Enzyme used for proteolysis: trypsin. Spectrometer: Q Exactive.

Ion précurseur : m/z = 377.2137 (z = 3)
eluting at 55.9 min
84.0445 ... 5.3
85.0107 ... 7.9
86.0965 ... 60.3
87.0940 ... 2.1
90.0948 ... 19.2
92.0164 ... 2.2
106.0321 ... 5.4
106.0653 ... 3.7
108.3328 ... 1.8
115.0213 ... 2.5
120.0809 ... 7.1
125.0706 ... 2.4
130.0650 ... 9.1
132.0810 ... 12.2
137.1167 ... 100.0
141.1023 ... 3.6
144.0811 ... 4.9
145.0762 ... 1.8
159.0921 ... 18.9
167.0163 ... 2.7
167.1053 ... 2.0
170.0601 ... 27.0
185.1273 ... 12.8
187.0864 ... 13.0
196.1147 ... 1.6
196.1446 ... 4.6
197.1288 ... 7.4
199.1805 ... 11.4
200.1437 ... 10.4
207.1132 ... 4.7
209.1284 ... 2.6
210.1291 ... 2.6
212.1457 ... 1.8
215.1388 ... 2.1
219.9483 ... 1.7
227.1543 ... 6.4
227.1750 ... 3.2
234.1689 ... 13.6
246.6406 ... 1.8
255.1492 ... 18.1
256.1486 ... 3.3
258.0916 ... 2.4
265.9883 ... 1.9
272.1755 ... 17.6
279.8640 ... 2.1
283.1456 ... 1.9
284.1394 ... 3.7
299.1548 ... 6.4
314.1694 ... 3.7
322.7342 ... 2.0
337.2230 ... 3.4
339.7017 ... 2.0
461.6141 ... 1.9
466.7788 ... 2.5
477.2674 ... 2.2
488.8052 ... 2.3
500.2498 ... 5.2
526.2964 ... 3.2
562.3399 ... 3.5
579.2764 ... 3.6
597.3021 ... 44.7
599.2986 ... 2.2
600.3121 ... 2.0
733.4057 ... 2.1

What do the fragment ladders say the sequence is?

The precursor at m/z 377.2137 with charge 3+ has a neutral mass of 1128.619 Da.

y series, read from the C-terminus, starting from water plus a proton (19.018):
y1 185.1273: +166.1095 = R(+10.01)
y2 314.1694: +129.0421 = E
y3 500.2498: +186.0804 = W
y4 597.3021: +97.0523 = P
y5 733.4057: +136.1036 = K(+8.01)
The whole peptide (MH+) lies 396.22 above the last y ion, matching an open gap

Partial sequence: [396.22]K(+8.01)PWER(+10.01).

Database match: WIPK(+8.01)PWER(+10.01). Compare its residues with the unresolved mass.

396.22: WIP, 396.216 by calculation
Total: 1128.620 Da calculated, 1128.619 Da from the precursor.

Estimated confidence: 99%
Assignments:
y1 185.13
y2 314.17
y3 500.25
y4 597.30
y4²⁺ 299.15
y5 733.41
a2 272.18
immonium E-H2O 84.04
immonium L/I 86.10
immonium W 159.09